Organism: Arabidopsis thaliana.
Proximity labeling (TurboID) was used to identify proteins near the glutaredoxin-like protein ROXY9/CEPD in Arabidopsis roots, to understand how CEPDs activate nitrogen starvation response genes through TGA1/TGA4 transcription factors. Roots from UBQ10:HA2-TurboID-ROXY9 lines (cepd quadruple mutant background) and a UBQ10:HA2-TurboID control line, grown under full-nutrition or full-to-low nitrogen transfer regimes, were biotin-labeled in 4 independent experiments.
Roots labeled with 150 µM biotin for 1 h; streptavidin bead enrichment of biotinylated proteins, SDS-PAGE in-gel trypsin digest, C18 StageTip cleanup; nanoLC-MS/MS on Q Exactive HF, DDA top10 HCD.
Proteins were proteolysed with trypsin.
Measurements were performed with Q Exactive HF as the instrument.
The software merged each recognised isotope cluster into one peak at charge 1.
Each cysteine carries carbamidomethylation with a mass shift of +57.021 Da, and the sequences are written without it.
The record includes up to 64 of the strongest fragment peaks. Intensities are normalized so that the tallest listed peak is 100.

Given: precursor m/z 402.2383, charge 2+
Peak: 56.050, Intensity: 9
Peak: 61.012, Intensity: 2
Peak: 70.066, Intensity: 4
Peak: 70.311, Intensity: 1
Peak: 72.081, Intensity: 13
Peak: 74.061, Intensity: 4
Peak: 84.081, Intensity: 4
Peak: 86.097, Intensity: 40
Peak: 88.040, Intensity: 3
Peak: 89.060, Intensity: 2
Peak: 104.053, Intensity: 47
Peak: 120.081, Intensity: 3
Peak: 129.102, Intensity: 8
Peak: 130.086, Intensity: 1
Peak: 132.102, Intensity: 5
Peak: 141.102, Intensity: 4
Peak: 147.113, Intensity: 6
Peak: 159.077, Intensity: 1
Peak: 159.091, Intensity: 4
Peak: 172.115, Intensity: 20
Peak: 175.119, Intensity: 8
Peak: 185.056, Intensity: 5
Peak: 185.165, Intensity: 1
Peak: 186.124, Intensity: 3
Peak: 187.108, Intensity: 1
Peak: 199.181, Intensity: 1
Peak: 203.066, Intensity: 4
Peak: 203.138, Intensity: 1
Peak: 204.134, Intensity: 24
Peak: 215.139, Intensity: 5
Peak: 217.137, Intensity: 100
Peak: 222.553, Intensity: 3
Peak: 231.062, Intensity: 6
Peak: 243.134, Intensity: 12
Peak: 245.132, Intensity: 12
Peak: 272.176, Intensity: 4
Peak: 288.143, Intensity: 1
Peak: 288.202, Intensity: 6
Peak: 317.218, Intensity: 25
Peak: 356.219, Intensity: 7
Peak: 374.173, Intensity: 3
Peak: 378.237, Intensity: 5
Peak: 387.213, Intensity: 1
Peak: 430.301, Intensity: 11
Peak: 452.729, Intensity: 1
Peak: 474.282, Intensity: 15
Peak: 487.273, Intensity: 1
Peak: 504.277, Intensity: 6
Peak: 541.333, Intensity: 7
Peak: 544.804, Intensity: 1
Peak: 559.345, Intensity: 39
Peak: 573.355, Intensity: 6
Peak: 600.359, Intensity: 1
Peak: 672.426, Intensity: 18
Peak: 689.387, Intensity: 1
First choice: MIEILGK (prob. 99%)
Chemical formula: C36H66N8O10S
Monoisotopic mass: 802.4623 Da
Error: -0.3 ppm
Explained intensity: 71%
Cleavages seen: 6 of 6
Neutral mass: 802.462 Da
Stretches of unproven order: none
Labelled peaks:
ion	m/z
y1	147.113
y2	204.134
y3	317.218
y4	430.301
y5	559.345
y6	672.426
b2	245.132
b3	374.173
y1-H2O	129.102
y1-NH3	130.086
y2-H2O	186.124
y2-NH3	187.108
y5-H2O	541.333
a2	217.137
int. IE-CO	215.139
int. IE	243.134
int. IEI	356.219
immonium K-NH3	84.081
immonium L/I	86.097
immonium M	104.053